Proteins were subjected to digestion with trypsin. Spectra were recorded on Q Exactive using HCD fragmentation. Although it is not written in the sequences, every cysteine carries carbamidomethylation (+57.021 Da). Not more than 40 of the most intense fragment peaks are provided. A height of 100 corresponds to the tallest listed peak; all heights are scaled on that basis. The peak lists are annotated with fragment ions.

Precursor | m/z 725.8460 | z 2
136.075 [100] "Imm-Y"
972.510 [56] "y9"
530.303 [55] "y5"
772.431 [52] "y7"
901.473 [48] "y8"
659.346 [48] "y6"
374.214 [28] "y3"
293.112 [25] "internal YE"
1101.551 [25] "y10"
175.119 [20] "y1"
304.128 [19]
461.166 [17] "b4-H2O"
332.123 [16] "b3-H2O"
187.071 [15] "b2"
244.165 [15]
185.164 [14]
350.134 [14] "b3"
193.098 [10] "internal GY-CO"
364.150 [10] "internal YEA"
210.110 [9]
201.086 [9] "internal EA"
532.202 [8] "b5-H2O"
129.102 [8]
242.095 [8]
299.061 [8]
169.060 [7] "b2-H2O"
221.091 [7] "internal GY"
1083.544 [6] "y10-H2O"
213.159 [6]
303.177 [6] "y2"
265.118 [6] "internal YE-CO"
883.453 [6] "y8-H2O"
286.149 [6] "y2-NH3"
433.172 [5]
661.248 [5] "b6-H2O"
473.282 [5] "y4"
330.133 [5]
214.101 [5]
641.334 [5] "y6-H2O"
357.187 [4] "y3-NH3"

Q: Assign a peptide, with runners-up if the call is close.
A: EGYEAELEGVAQR (confidence 99%)

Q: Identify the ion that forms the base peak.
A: m/z 136.075 corresponds to Imm-Y, i.e. the immonium ion of tyrosine.